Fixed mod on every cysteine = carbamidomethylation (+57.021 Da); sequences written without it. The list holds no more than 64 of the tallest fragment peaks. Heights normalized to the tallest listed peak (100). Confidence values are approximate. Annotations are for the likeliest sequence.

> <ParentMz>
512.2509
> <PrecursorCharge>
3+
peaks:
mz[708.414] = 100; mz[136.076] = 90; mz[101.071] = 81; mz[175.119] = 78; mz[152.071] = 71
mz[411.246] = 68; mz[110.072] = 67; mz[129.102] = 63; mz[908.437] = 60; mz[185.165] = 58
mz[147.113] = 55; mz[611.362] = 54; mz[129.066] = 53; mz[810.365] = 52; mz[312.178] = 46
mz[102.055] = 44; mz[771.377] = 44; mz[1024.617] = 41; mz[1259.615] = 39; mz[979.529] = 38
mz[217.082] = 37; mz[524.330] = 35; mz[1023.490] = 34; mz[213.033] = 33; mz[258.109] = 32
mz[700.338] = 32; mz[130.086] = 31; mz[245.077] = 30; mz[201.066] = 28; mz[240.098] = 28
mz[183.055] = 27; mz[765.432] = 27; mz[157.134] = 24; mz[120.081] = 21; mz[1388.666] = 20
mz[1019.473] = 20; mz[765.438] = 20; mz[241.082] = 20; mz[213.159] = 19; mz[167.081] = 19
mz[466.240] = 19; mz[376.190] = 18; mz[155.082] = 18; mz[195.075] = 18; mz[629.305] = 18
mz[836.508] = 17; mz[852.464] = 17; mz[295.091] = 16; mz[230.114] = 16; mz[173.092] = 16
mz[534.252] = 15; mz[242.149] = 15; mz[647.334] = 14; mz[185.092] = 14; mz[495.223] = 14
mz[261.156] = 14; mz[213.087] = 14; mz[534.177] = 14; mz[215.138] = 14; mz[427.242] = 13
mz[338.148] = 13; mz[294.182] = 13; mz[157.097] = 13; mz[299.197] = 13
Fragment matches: a2 at 101.07, imm. E at 102.06, imm. H at 110.07, b2 at 129.07, imm. Y at 136.08, y1 at 175.12, a3 at 230.11, b3-H2O at 240.10, b3 at 258.11, y3 at 466.24, y4 at 629.31, y5 at 700.34, y6 at 771.38, y7 at 908.44, y8-NH3 at 1019.47, y11-H2O at 1388.67
Match: GAEQLQHAAYYQR (99%)
Modified residues: none; Formula: C67H99N21O21; Theoretical neutral mass: 1533.7324 Da; Neutral mass: 1533.731 Da; Residues whose order the peaks leave open: G1-A2, Q4-Q6, Y11-Q12

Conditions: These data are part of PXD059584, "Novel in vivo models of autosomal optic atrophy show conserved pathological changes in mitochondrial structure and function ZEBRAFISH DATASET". Organism: Danio rerio. Recorded for this sample: material: larval heads. Digested with trypsin. Instrument: Q Exactive. The software merged each recognised isotope cluster into one peak at charge 1.